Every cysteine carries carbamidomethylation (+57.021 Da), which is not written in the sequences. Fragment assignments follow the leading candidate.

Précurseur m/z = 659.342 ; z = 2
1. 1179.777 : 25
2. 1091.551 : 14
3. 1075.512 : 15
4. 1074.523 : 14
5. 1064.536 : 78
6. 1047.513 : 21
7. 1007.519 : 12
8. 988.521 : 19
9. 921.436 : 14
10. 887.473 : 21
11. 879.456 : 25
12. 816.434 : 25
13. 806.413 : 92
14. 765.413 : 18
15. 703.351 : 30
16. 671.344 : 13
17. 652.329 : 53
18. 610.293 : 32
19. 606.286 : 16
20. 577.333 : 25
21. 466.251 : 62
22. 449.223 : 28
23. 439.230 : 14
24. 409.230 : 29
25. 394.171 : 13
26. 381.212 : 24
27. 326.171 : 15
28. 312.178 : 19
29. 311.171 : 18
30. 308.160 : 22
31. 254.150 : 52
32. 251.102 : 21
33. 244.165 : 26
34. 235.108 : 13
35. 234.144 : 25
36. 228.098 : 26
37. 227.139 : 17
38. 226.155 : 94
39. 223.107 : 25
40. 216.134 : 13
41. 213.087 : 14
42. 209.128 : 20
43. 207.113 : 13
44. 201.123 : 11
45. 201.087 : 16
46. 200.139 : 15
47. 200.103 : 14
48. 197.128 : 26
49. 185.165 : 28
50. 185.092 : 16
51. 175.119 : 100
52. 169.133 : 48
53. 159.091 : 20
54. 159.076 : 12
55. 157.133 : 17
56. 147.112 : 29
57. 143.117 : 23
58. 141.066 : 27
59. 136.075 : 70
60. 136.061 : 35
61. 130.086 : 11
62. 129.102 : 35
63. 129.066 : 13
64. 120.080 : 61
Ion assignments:
y1: 175.119
y2: 312.178
y3: 409.230
y4: 466.251
y5: 652.329
y6: 765.413
y7: 879.456
y8: 1007.519
y9: 1064.536
b1: 141.066
b2: 254.150
b3: 311.171
b4: 439.230
y4-NH3: 449.223
y9-NH3: 1047.513
a2: 226.155
imm. W: 159.091
Proposed peptide: (+26)-NLGQNLWGPHR 90%
Theoretical neutral mass: 1316.6738 Da; Bonds covered: 10 of 10; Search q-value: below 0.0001; Protein's organism: Homo sapiens; Neutral mass: 1316.669 Da

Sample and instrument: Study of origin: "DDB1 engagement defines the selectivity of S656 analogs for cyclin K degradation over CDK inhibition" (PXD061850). The sample under study is from Homo sapiens. The sample: strain: OCI-AML5; material: cells. The peptides come from proteins digested with trypsin. Acquisition: HCD on Q Exactive HF.